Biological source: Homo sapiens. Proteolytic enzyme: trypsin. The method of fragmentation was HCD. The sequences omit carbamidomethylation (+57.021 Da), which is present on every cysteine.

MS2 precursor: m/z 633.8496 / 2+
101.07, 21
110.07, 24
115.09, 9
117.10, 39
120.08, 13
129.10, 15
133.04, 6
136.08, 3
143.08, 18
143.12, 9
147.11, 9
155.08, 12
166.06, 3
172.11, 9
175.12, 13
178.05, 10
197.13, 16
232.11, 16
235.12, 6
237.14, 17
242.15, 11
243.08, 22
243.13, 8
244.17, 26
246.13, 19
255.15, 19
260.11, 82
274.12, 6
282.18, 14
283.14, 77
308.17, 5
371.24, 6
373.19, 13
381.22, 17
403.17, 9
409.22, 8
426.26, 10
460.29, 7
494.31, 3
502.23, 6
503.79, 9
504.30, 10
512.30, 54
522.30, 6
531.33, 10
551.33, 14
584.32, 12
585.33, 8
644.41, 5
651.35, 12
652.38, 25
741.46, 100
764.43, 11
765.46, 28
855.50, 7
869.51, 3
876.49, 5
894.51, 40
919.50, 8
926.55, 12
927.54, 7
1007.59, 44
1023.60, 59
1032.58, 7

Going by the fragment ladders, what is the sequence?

The precursor, m/z 633.8496 with charge state 2+, has neutral mass 1265.685 Da.

y series (read from the C-terminus; start 19.018, water plus a proton):
y1 147.11: +128.09 = K
y2 244.17: +97.06 = P
y3 381.22: +137.05 = H
y4 494.31: +113.09 = L/I
y5 551.33: +57.02 = G
y6 652.38: +101.05 = T
y7 765.46: +113.08 = L/I
y8 894.51: +129.05 = E
y9 1007.59: +113.08 = L/I
Whole peptide (MH+) minus the last y ion: 259.10 = a gap that fits C(+57.02) + V, or M + Q (order open)

In the b series, reading runs from the N-terminus and begins at a proton (1.007):
b2 260.11: +259.10 = a gap that fits C(+57.02) + V, or M + Q (order open)
b3 373.19: +113.08 = L/I
b4 502.23: +129.04 = E

From these steps alone: {259.10}LELTGLHPK. Leu and Ile weigh the same, so both are written L.

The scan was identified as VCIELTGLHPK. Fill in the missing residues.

VC[Carbamidomethyl] weighs 259.099, for the gap of 259.10.
Calculated mass 1265.680 Da; observed 1265.685 Da.

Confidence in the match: high
Annotation: b2 (260.11); y9 (1007.59); y8 (894.51); y7 (765.46); y2 (244.17); y6 (652.38); imm H (110.07); y3 (381.22); a2 (232.11); y1-H2O (129.10); y5 (551.33); b3 (373.19); y10^2 (584.32); y9^2 (504.30); int CIE (403.17); y1 (147.11); int TGLH (409.22); b4 (502.23); imm C(cam) (133.04); int GLH (308.17); y8-H2O (876.49); y4 (494.31)
Probable co-eluting peptide: AAVPGQPLALTAR (2+, m/z 632.87): b2 (143.08); y1 (175.12); b3 (242.15); y4 (460.29); y5 (531.33); y6 (644.41); y7 (741.46); y9 (926.55); y10 (1023.60)